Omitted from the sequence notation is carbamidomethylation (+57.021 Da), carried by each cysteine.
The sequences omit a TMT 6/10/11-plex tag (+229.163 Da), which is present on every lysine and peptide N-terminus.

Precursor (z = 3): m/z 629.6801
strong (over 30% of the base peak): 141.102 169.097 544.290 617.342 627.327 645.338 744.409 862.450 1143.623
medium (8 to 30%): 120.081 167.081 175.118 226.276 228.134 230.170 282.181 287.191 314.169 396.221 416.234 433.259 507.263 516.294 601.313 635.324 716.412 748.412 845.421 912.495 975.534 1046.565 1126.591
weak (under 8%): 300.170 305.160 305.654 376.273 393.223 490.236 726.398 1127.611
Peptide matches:
1. GEQTVPALNLQNAFR (99%)
Chemical formula: C80[13C]4H136N23[15N]O25
Theoretical neutral mass: 1886.0213 Da
Precursor error: -1.5 ppm
Taxon: Homo sapiens
Precursor neutral mass: 1886.018 Da
Termini: one end was not made by the enzyme
Stretches of unproven order: A13-F14
Peak identities: 120.08 [immonium F] | 141.10 [internal PA-CO] | 169.10 [internal PA] | 175.12 [y1+] | 228.13 [internal LN] | 230.17 [cleaved tag] | 282.18 [internal PAL] | 287.19 [b1+] | 305.16 [y2-NH3+] | 393.22 [y3+] | 396.22 [internal PALN] | 416.23 [b2+] | 490.24 [y4-NH3+] | 507.26 [y4+] | 516.29 [a3+] | 544.29 [b3+] | 617.34 [a4+] | 627.33 [b4-H2O+] | 635.32 [y5+] | 645.34 [b4+] | 716.41 [a5+] | 726.40 [b5-H2O+] | 744.41 [b5+] | 748.41 [y6+] | 845.42 [y7-NH3+] | 862.45 [y7+] | 912.50 [b7+] | 975.53 [y8+] | 1046.57 [y9+] | 1126.59 [y10-NH3+] | 1143.62 [y10+]

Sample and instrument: Species: Homo sapiens. Protein cleavage by trypsin. Acquisition: HCD on Orbitrap Fusion.